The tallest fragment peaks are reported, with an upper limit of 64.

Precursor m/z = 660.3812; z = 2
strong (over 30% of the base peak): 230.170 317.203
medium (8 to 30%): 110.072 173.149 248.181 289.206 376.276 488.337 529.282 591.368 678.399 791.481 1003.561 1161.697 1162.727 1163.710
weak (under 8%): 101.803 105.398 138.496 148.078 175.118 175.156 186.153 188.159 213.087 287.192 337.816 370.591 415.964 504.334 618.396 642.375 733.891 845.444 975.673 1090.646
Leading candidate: [TMT6plex]-SPDLSSQK[TMT6plex] (secure)
Monoisotopic mass: 1318.7498 Da; Precursor mass error: -1.5 ppm; Intensity explained: 65%; Bond coverage: 6 of 7; From protein: 1-phosphatidylinositol 3-phosphate 5-kinase (PIKFYVE, Q9Y2I7); Residues: 1754-1761; Order taken from the database: P2-D3
Explained peaks:
- internal-PD, 213.09
- tag ion, 230.17
- a1, 289.21
- b1, 317.20
- y1, 376.28
- y2, 504.33
- b3, 529.28
- y3, 591.37
- y4, 678.40
- y5, 791.48
- y7, 1003.56

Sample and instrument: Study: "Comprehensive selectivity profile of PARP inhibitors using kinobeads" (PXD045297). Organism of origin: Homo sapiens. Digestion was done with trypsin.